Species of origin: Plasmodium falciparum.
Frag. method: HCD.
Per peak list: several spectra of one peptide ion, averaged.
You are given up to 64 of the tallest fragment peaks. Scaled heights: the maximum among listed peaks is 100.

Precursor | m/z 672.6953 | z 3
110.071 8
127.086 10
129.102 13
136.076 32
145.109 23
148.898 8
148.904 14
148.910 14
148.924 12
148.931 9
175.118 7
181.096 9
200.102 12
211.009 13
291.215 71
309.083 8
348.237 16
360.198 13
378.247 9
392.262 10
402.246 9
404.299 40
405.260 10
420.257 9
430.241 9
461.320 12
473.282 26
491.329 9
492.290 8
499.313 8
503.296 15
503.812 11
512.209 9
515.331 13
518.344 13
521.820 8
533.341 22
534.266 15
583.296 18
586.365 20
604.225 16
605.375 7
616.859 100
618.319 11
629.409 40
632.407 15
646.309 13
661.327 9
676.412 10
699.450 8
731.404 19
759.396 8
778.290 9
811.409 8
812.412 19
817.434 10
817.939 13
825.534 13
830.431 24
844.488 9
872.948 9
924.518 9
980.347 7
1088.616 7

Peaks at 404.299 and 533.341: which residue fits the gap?
It works out to 129.042, which fits glutamate (E) (residue mass 129.043).

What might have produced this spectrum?
[iTRAQ4plex]-QVNC[Carbamidomethyl]LAYVYEVELK[iTRAQ4plex]
Conf.: 99%

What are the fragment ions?
136.076 = Y immonium; 145.109 = intact tag; 291.215 = y1; 404.299 = y2; 515.331 = y3-H2O; 533.341 = y3; 618.319 = a4; 632.407 = y4; 646.309 = b4; 731.404 = a5; 759.396 = b5; 830.431 = b6; 924.518 = y6

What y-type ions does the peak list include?
y1, y2, y3, y4 and y6.

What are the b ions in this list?
b4, b5 and b6.

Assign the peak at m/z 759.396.
m/z 759.396 represents b5, namely the first 5 residues (QVNCL), charge 1+.